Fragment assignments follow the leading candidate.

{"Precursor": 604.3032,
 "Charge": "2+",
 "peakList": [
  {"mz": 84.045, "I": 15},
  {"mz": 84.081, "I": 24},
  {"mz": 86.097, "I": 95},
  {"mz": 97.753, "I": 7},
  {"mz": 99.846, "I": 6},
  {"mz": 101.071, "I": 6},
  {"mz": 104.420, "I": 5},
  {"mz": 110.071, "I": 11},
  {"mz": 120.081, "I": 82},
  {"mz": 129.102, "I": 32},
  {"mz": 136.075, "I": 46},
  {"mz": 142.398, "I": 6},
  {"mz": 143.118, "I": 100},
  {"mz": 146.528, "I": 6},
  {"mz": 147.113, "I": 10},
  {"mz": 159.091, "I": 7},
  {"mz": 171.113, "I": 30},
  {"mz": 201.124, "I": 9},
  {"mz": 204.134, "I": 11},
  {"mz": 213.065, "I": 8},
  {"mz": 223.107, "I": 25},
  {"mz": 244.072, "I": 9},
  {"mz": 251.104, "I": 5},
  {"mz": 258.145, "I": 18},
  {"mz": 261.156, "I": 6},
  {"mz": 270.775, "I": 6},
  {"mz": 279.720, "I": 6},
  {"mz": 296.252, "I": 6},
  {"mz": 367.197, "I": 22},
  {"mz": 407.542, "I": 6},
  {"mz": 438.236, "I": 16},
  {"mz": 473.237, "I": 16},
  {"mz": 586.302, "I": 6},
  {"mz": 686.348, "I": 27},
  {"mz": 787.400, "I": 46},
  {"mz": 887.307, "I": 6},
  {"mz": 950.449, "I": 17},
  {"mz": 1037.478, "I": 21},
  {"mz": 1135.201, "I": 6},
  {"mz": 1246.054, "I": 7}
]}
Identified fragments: imm(K-NH3) at 84.081, imm(L/I) at 86.097, imm(F) at 120.081, y1-H2O at 129.102, imm(Y) at 136.075, a2 at 143.118, y1 at 147.113, b2 at 171.113, LS internal at 201.124, y2 at 204.134, SY-CO internal at 223.107, SY internal at 251.104, b3 at 258.145, y3 at 367.197, y4 at 438.236, y6 at 686.348, y7 at 787.400, y8 at 950.449
Suggested sequence: GLSYTTFAYGK 99%
Theoretical neutral mass: 1206.5921 Da | Mass error: -0.2 ppm | Neutral mass: 1206.592 Da | Stretches of unproven order: G1-L2, T6-F7

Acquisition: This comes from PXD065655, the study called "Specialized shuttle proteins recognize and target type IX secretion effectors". organism=Flavobacterium johnsoniae. The sample: strain: CJ1827 (streptomycin-resistant derivative of ATCC 17061); material: cell lysate; medium: Casitone Yeast Extract (CYE); extract: anti-GFP co-immunoprecipitation after DSSO cross-linking. Enzymatic digestion was performed using trypsin. The peptides were measured on Q Exactive Plus. Peaks come from MaxQuant's processed lists, in which most multiply charged fragments are given as 1+.